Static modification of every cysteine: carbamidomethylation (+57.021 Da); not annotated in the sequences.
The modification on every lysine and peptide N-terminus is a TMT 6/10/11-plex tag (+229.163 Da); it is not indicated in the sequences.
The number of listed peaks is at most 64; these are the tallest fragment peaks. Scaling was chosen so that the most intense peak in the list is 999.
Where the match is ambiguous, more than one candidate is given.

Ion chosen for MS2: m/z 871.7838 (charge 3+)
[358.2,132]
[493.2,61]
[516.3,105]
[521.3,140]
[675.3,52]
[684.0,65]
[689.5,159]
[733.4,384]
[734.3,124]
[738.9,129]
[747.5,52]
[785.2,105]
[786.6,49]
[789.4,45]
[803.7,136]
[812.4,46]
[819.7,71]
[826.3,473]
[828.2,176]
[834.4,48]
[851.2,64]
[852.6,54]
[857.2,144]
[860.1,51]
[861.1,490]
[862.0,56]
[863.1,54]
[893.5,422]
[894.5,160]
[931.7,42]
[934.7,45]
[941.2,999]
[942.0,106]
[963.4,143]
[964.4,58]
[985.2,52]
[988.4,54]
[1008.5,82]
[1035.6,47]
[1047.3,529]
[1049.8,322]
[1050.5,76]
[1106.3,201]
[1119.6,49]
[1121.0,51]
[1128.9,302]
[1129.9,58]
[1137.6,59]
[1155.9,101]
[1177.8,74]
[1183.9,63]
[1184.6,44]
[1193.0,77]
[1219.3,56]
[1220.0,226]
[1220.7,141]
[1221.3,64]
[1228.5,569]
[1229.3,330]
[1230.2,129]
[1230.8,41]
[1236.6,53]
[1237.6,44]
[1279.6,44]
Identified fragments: 516.3 (y4); 893.5 (y7); 1008.5 (y8); 1137.6 (y9); 1236.6 (y10); 826.3 (y12^2); 941.2 (y14^2); 1047.3 (y16^2); 1128.9 (y17^2); 358.2 (b1); 521.3 (b2); 733.4 (b4); 834.4 (b5); 963.4 (b6); 689.5 (b8^2); 738.9 (b9^2); 803.7 (b10^2); 861.1 (b11^2); 934.7 (b12^2); 985.2 (b13^2); 1049.8 (b14^2); 1106.3 (b15^2); 1155.9 (b16^2); 1220.0 (b17^2); 734.3 (b4 iso1); 894.5 (y7 iso1); 964.4 (b6 iso1); 1237.6 (y10 iso1)
Candidates: {"QYPDTEGKVEDFTELVER": 0.99}
Calculated mass: 2612.3376 Da
Precursor mass error: -3.1 ppm
Matched intensity: 65%
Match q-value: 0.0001
Specificity: one end was not made by the enzyme

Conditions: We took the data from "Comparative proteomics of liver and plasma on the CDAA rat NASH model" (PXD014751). The biological material was derived from Rattus norvegicus. Experimental condition: strain: Han Wistar (RjHan:WI); time: 12 weeks on diet; diet: CDAA and CSAA animals mixed in one TMT plex. Enzyme: trypsin. MS/MS on Orbitrap Fusion Lumos, fragmentation by CID. The fragment scans are low resolution (about ±0.5 m/z).